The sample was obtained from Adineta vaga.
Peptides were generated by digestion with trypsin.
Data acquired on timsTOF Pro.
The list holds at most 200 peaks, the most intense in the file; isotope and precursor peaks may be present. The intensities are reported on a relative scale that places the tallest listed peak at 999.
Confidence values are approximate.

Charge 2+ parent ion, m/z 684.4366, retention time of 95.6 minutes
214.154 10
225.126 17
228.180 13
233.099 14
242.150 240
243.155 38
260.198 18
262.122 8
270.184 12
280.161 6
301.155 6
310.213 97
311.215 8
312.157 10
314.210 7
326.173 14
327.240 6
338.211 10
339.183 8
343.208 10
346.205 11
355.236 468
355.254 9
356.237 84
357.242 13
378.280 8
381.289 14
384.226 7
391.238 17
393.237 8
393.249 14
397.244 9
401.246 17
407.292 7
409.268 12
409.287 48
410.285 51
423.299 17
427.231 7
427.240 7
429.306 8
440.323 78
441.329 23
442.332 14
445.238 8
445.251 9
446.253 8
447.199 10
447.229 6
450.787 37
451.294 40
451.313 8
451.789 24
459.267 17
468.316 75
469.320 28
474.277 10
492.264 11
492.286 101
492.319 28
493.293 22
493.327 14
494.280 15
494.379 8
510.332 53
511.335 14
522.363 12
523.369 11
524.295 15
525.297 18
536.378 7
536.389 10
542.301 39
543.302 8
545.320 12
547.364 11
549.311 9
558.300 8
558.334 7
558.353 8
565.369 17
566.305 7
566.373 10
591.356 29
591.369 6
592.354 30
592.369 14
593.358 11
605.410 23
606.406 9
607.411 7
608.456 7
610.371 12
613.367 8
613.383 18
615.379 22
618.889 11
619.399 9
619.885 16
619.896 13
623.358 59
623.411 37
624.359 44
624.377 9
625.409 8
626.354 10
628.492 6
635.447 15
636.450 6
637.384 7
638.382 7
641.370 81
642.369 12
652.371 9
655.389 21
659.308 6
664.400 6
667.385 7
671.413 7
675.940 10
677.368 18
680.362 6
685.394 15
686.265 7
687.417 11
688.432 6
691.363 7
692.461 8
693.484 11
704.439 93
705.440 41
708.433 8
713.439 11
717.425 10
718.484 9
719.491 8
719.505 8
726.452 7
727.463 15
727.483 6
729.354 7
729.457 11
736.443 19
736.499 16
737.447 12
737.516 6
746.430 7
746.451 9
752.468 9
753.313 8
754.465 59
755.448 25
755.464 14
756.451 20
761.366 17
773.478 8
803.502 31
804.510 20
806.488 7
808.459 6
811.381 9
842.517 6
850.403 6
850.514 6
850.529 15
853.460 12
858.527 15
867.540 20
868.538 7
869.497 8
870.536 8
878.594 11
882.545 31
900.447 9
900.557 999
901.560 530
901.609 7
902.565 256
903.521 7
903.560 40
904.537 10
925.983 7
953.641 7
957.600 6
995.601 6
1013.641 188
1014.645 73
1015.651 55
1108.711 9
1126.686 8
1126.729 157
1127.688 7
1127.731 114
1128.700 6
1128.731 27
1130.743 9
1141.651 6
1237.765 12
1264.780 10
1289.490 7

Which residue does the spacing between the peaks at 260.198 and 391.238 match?
The two peaks differ by 131.040; this matches methionine (M), residue mass 131.040.

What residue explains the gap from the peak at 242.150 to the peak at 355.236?
Spacing 113.086 -> leucine or isoleucine (L/I), residue mass 113.084.

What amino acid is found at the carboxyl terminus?
It is lysine (K).

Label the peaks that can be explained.
y2 +LK 260.198, y3 +M 391.238, y4 +T 492.286, y5 +V 591.356, y6 +L 704.439, y7 +V 803.502, y8 +P 900.557, y8++ 450.787, y9 +I 1013.641, y10 +L 1126.729, b2 +LQ 242.150, b3 +L 355.236, b4 +I 468.316, b5 +P 565.369, y4-H2O 474.277, y6-NH3 687.417, y7-H2O++ 393.249, y8-H2O 882.545, y10-H2O 1108.711, y11-NH3 1237.765, y11-H2O++ 618.889, b2-NH3 225.126, b3-NH3 338.211, b4-NH3 451.294, b5-H2O 547.364, a2 214.154, a3 327.240, a4 440.323, precursor-NH3++ 675.940, int IPV 310.213, int LVT 314.210, int LIPV 423.299, int LVTM 445.251, int PVLVT 510.332, int PVLVTM 641.370, b2 iso1 243.155, int IPV iso1 311.215, b3 iso1 356.237, b3 iso2 357.242, a4 iso1 441.329, a4 iso2 442.332, b4 iso1 469.320, y4 iso1 493.293, int PVLVT iso1 511.335, b5 iso1 566.373, int PVLVTM iso1 642.369, y6 iso1 705.440, y7 iso1 804.510, y8 iso1 901.560, y8 iso2 902.565, y8 iso3 903.560, y9 iso1 1014.645, y9 iso2 1015.651, y10 iso1 1127.731, y10 iso2 1128.731

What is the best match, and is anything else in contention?
LQLIPVLVTMLK
Assignment confidence: 99%
Lower-ranked matches: none close

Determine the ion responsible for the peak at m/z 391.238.
The peak at m/z 391.238 is assigned to y3, which represents the last 3 residues (MLK), charge 1+.

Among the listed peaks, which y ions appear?
y2, y3, y4, y5, y6, y7, y8, y9 and y10.

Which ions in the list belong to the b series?
b2, b3, b4 and b5.

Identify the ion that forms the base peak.
Ion: y8. m/z: 900.557. Corresponds to the last 8 residues (PVLVTMLK), charge 1+.